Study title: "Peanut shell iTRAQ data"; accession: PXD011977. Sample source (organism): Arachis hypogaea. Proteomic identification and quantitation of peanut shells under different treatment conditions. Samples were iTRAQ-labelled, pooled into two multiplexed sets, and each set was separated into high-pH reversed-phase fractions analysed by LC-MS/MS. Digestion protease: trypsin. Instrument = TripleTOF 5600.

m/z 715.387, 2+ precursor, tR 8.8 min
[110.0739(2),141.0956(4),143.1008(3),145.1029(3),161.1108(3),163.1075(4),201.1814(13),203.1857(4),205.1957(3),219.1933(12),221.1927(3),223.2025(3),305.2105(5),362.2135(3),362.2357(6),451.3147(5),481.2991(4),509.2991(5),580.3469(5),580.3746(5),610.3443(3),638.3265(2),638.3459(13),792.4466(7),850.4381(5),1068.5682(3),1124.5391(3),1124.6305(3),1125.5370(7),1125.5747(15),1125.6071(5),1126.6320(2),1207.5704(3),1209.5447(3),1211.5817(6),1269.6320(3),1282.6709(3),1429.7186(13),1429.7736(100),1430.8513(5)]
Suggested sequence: [+304.2054]-GFEPDEK[+304.2054]
Estimated probability: 95%
PTMs: an iTRAQ 8-plex tag on the N-terminus and an iTRAQ 8-plex tag on K7
Chemical formula: C50[13C]14H100N14[15N]2O20
Theoretical neutral mass: 1428.7710 Da
Cleavages seen: 5 of 6
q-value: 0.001
Neutral mass: 1428.759 Da
Order taken from the database: P4-D5
Annotation:
b3	638.35
y4	792.45
b1	362.24
y1	451.31
b5	850.44
b2	509.30
a2	481.30
a3	610.34
y6	1068.57